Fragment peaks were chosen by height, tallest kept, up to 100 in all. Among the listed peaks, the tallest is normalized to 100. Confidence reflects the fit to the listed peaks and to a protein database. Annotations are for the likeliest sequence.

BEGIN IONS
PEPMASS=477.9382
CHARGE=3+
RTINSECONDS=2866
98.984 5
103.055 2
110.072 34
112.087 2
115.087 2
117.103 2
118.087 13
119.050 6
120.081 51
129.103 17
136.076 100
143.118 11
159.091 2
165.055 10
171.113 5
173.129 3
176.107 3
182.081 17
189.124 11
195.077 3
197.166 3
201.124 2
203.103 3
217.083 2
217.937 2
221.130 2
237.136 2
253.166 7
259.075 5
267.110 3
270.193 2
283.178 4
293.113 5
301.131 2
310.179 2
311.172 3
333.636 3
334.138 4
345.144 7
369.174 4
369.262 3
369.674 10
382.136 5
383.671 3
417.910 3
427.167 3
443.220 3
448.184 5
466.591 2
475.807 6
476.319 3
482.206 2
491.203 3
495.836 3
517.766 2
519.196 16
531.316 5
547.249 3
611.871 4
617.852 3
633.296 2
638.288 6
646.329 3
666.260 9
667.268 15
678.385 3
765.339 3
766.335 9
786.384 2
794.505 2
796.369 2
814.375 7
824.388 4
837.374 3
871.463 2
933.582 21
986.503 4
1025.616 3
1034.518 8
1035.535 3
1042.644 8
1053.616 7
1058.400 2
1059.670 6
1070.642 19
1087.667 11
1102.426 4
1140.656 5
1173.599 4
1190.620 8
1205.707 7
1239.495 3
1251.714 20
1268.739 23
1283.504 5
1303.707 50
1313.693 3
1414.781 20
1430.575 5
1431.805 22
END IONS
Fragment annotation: 182.081 = y1+ +Y | 345.144 = y2+ +Y | 482.206 = y3+ +H | 824.388 = y5+ +WR | 1034.518 = y7+ +PL | 517.766 = y7++ | 1190.620 = y8+ +R | 1303.707 = y9+ +I | 794.505 = b6+ | 475.807 = b7++ +R | 1087.667 = b8+ +H | 1173.599 = y8-NH3+ | 933.582 = b7-NH3+ | 1070.642 = b8-NH3+ | 1059.670 = a8+ | 1431.805 = p+ | 110.072 = imm. H | 112.087 = imm. R-NH3 | 136.076 = imm. Y | 159.091 = imm. W
Best candidate: KIRPLWRHYY
Certainty: 0.99
Molecular formula: C70H102N20O13
Theoretical neutral mass: 1430.7935 Da
Mass error: -0.5 ppm
Matched intensity: 41%
Cleavages seen: 8 of 9
Protein match: ADP-ribosylation factor 6 (ARF6, P62330)
Protein's organism: Homo sapiens
Measured neutral mass: 1430.793 Da

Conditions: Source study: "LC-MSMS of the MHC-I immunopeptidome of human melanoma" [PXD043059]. The sample under study is from Homo sapiens. The peptides were analyzed without enzymatic digestion. The mass spectrometer was orbitrap.